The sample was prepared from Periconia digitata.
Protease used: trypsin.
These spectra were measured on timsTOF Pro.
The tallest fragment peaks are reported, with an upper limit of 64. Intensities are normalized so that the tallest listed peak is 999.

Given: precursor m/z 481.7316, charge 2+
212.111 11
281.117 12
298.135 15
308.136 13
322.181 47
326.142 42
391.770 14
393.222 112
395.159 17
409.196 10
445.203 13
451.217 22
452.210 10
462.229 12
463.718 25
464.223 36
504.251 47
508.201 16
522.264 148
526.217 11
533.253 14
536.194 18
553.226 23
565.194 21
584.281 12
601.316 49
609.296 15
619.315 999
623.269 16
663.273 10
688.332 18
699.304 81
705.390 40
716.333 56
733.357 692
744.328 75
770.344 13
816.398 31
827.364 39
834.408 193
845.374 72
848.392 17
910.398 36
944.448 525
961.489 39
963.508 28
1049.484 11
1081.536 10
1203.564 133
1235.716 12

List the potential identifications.
QTNPEAFR
Assignment confidence: 0.99

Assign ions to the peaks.
y3 393.222 | y4 522.264 | y5 619.315 | y6 733.357 | y7 834.408 | y4-H2O 504.251 | y6-NH3 716.333 | y7-H2O 816.398 | y7-NH3++ 409.196 | b3-H2O 326.142 | b5-NH3 553.226 | b6-H2O 623.269 | b7-H2O 770.344 | int PEA 298.135 | int PEAF 445.203